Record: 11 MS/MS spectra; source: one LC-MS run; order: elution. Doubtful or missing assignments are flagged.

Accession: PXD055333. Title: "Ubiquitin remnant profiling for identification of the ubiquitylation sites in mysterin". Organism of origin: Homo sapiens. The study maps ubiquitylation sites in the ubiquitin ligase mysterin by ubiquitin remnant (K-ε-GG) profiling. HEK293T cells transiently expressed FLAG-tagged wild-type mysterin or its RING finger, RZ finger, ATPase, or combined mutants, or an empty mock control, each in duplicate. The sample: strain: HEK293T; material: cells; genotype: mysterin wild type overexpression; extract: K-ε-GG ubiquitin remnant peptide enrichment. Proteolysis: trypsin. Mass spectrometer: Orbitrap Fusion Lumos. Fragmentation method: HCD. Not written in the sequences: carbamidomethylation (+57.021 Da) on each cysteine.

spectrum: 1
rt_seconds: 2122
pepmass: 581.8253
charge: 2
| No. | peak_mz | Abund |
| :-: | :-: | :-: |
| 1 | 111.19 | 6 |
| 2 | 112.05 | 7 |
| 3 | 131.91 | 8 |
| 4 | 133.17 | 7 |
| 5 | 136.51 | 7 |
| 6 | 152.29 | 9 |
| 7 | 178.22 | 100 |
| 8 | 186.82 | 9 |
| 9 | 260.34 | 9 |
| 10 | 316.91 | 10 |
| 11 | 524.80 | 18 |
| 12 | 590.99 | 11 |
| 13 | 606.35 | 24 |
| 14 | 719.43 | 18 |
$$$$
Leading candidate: NSK[GG]LLSTSAK
Posterior probability: 90%
Share of listed intensity explained: 25%; Cleavages seen: 3 of 9
Peak labels: 524.80 is y9++ | 606.35 is y6 | 719.43 is y7

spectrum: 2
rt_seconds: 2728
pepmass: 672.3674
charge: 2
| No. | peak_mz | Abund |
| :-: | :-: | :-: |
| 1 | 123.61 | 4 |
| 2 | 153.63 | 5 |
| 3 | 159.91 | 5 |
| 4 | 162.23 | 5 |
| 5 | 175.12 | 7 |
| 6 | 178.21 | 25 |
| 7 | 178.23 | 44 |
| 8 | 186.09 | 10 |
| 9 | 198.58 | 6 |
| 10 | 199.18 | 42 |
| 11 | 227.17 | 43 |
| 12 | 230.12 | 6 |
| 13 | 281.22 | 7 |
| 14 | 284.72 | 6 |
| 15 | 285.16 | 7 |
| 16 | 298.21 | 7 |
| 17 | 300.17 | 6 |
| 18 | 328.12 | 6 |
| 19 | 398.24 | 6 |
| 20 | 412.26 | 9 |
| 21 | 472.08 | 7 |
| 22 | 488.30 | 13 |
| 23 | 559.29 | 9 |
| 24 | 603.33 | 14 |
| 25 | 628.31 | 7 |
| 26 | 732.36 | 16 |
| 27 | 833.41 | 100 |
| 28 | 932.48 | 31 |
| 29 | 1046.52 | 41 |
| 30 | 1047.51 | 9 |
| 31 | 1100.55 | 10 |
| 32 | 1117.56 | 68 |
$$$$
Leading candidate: ILANVTEDAK[GG]R
Posterior probability: 99%
Share of listed intensity explained: 75%; Cleavages seen: 8 of 10
Peak labels: 175.12 is y1 | 186.09 is int(AN) | 199.18 is a2 | 227.17 is b2 | 285.16 is int(ANV) | 298.21 is b3 | 398.24 is int(LANV) | 412.26 is b4 | 488.30 is y3 | 559.29 is y9++ | 603.33 is y4 | 732.36 is y5 | 833.41 is y6 | 932.48 is y7 | 1046.52 is y8 | 1100.55 is y9-NH3 | 1117.56 is y9

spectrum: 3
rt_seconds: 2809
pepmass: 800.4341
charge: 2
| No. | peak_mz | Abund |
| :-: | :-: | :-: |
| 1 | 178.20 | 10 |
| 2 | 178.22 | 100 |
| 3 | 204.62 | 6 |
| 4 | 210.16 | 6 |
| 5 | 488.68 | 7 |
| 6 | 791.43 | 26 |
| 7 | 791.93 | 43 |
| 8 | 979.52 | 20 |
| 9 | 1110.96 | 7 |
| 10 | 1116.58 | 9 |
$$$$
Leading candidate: QK[GG]IHPTSVISGYR
Posterior probability: 60%
Also possible: anything else 40%
Peak labels: 791.43 is precursor-H2O++ | 791.93 is precursor-NH3++ | 979.52 is y9 | 1116.58 is y10

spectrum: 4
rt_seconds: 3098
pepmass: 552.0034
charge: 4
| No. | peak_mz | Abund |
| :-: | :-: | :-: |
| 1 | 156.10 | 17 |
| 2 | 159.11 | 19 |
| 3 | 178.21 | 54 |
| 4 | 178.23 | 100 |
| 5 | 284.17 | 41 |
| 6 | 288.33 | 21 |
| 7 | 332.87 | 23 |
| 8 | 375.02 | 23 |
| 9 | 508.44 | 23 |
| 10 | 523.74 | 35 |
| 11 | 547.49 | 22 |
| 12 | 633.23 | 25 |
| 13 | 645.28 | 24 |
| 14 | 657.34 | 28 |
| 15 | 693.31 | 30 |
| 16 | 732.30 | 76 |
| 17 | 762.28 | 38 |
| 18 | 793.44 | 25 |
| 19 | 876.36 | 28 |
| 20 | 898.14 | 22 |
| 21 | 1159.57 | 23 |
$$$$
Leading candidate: DRDMDELK[GG]KEVSMDDHK
Posterior probability: 50%
Also possible: DRDMDELKK[GG]EVSMDDHK 35%
The fragments leave the site open.
Peak labels (best match): 284.17 is y2 | 633.23 is b5 | 645.28 is y15+++ | 732.30 is y6 | 762.28 is b6

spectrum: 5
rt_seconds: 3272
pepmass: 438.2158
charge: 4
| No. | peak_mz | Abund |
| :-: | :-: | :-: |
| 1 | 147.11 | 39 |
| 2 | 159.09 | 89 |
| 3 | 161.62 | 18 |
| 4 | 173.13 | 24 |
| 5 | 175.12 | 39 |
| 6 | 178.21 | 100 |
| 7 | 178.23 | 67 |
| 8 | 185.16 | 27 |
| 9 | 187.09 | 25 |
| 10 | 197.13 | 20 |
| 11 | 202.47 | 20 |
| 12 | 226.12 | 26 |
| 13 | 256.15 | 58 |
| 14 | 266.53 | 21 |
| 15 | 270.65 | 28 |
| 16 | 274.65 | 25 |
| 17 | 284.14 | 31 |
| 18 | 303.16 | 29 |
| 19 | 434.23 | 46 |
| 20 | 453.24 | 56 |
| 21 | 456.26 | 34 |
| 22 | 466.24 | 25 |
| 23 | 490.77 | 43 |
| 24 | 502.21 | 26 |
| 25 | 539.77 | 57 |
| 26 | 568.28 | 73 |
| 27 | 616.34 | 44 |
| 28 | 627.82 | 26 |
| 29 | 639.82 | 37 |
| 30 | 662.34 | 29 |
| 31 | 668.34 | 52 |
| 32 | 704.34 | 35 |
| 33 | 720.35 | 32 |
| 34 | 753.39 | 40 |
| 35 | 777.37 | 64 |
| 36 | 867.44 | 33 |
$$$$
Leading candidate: MPWSITEKDMK[GG]NR
Posterior probability: 98%
Share of listed intensity explained: 30%; Cleavages seen: 7 of 12
Peak labels: 159.09 is imm W | 175.12 is y1 | 453.24 is y6++ | 502.21 is b4 | 568.28 is y8++ | 662.34 is y4 | 668.34 is y10++ | 777.37 is y5

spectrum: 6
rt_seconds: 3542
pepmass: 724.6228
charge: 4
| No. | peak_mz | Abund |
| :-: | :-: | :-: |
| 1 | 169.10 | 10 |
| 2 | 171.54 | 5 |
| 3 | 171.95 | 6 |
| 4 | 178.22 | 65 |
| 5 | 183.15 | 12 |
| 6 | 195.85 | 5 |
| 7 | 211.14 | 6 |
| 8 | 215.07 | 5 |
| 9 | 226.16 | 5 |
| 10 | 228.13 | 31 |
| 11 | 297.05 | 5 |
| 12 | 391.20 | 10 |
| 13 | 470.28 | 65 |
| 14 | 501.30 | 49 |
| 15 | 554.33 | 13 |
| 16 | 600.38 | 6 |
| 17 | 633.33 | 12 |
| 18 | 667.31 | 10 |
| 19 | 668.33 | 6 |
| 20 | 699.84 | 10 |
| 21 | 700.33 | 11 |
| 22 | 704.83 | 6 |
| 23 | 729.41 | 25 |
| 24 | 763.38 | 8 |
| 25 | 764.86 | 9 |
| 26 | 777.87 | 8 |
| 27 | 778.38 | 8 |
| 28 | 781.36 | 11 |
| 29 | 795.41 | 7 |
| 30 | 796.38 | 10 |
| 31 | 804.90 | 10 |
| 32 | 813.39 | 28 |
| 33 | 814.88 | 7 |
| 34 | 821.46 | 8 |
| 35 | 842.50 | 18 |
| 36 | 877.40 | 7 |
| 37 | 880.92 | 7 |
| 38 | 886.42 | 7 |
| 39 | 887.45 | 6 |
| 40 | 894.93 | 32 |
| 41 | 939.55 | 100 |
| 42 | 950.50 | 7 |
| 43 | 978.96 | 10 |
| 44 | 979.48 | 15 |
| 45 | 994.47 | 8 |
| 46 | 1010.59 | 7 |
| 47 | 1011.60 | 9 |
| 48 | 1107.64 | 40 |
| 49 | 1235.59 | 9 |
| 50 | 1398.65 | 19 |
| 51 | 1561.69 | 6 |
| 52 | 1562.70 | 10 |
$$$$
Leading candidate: VQYK[GG]SNCKPSTFAYPAPLEVPKEK
Posterior probability: 80%
Also possible: VQYKSNCK[GG]PSTFAYPAPLEVPKEK 20%
The fragments leave the site open.
Peak labels (best match): 169.10 is int(PA) | 183.15 is int(PL-CO) | 211.14 is int(PL) | 226.16 is int(KP) | 228.13 is b2 | 391.20 is b3 | 470.28 is y8++ | 501.30 is y4 | 554.33 is y10++ | 600.38 is y5 | 633.33 is b4 | 667.31 is int(PSTFAY) | 729.41 is y6 | 777.87 is b12++ | 813.39 is b13++ | 842.50 is y7 | 886.42 is b14-NH3++ | 894.93 is b14++ | 939.55 is y8 | 978.96 is b16++ | 1010.59 is y9 | 1107.64 is y10

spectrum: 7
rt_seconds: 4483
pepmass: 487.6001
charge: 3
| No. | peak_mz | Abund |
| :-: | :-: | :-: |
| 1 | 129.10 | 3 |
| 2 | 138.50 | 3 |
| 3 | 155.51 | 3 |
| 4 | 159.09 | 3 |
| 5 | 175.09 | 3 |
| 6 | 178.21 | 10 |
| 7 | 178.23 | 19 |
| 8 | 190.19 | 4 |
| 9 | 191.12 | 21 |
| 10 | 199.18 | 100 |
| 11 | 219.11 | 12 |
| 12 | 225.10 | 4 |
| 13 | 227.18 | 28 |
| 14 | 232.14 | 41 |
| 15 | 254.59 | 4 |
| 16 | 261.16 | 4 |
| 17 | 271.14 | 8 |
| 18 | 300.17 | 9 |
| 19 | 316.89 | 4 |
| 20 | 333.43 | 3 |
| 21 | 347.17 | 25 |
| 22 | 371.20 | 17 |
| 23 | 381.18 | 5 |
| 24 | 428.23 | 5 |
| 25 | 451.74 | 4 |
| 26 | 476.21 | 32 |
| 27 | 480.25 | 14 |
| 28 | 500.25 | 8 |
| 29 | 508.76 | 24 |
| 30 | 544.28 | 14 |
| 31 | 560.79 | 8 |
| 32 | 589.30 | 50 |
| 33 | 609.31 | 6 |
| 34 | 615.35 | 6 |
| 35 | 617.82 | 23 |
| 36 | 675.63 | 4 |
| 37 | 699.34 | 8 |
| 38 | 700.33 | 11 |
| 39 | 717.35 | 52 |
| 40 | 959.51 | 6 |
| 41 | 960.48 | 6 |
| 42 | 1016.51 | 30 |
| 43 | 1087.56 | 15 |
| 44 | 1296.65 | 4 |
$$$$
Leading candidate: LIFAGK[GG]QLEDGR
Posterior probability: 99%
Share of listed intensity explained: 82%; Cleavages seen: 9 of 11
Peak labels: 191.12 is int(FA-CO) | 199.18 is a2 | 219.11 is int(FA) | 227.18 is b2 | 232.14 is y2 | 261.16 is int(IF) | 300.17 is int(GK[GG]) | 347.17 is y3 | 371.20 is int(K[GG]Q) | 428.23 is int(GK[GG]Q) | 476.21 is y4 | 480.25 is y7++ | 500.25 is y8-NH3++ | 508.76 is y8++ | 544.28 is y9++ | 589.30 is y5 | 617.82 is y10++ | 699.34 is y6-H2O | 700.33 is y6-NH3 | 717.35 is y6 | 1016.51 is y8 | 1087.56 is y9

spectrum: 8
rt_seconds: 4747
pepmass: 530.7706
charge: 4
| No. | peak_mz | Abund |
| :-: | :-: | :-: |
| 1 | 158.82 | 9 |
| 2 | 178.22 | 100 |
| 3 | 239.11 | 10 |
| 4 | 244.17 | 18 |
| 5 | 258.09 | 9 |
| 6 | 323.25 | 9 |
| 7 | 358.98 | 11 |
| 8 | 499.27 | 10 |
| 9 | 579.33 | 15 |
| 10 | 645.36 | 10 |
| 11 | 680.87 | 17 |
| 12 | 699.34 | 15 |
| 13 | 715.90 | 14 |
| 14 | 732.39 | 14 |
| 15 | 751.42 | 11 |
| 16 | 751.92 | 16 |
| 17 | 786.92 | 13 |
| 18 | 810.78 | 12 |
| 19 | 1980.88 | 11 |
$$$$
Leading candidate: SAGACTAAAFLK[GG]EFVTHPK
Posterior probability: 60%
Also possible: anything else 40%
Peak labels: 244.17 is y2 | 715.90 is y11++ | 751.42 is y12++ | 751.92 is y12++ isotope | 786.92 is y13++

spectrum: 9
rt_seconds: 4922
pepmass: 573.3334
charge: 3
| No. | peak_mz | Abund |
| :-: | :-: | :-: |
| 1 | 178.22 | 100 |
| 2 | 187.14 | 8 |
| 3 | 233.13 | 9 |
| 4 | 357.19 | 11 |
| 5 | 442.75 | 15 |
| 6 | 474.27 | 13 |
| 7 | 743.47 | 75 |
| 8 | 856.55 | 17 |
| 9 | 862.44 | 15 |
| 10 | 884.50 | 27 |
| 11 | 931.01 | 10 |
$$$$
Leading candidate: GGK[GG]VFSATLGLVDIVK
Posterior probability: 60%
Also possible: anything else 40%
Peak labels: 357.19 is b3 | 743.47 is y7 | 856.55 is y8 | 862.44 is b8

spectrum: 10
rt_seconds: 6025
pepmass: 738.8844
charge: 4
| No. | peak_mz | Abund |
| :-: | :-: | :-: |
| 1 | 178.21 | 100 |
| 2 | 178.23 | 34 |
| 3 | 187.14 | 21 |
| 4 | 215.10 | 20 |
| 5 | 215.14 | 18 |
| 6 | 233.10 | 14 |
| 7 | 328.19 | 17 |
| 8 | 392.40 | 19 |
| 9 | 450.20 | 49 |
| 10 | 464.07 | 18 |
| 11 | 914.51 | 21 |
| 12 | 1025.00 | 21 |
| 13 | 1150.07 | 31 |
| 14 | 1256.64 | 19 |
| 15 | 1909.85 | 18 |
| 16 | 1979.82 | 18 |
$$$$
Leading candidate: VDLITLSYTFFEAK[GG]EGHKLPVPGYN
Posterior probability: 30%
Also possible: VDLITLSYTFFEAKEGHK[GG]LPVPGYN 30%; anything else 40%
The fragments leave the site open.
Peak labels (best match): 215.10 is b2 | 328.19 is b3 | 450.20 is y4 | 1025.00 is b17-NH3++ | 1256.64 is y21++

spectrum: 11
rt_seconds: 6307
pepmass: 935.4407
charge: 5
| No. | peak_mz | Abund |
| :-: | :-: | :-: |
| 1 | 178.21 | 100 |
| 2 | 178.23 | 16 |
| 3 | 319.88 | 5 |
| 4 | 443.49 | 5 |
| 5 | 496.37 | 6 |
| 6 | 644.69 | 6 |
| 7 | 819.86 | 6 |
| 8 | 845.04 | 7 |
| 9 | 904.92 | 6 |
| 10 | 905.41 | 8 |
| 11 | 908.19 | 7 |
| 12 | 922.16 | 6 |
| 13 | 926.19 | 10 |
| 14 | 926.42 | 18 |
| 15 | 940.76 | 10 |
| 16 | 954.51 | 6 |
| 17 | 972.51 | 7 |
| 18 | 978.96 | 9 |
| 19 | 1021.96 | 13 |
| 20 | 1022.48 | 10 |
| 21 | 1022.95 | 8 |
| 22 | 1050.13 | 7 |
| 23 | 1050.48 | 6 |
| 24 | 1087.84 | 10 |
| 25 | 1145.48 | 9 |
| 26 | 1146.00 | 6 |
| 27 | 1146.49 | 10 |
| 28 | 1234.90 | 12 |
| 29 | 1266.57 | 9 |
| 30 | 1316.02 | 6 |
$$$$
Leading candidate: LLCETLLEPGCQLESLWVK[GG]SCSFTAACCSHFSSVLAQNR
Posterior probability: 60%
Also possible: anything else 40%
Peak labels: 904.92 is y16++ | 905.41 is y16++ isotope | 954.51 is b8-H2O | 972.51 is b8 | 1021.96 is y18++ | 1145.48 is y20++ | 1266.57 is y21++